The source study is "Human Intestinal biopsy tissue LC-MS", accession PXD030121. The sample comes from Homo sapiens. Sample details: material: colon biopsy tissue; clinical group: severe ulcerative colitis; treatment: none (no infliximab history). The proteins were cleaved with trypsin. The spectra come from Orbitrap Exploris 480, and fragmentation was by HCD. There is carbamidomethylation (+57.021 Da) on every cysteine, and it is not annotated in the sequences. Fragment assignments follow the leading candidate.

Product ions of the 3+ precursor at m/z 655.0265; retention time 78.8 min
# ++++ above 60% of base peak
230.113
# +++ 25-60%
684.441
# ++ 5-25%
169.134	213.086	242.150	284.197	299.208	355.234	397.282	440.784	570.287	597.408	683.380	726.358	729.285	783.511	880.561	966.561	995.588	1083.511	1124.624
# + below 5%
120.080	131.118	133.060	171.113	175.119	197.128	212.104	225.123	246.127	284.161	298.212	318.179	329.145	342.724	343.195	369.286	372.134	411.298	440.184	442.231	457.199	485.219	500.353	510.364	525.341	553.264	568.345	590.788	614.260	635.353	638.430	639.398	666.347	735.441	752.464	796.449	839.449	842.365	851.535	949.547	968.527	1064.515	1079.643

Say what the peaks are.
684.441: y6
597.408: y5
880.561: y8
242.150: b2
729.285: int(PNCIED)
726.358: b6
1083.511: b9
995.588: y9
355.234: b3
783.511: y7
1124.624: y10
299.208: y5^2
440.784: y8^2
485.219: int(LPNC)
839.449: b7
500.353: y4
372.134: int(PNC)
614.260: int(PNCIE)
342.724: y6^2
284.161: int(PVS)
225.123: b2-NH3
175.119: y1

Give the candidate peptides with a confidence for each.
- LQLPNCIEDPVSPIVLR: 0.99

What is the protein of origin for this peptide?
Integrin alpha-M (ITGAM, P11215), residues 716 to 732.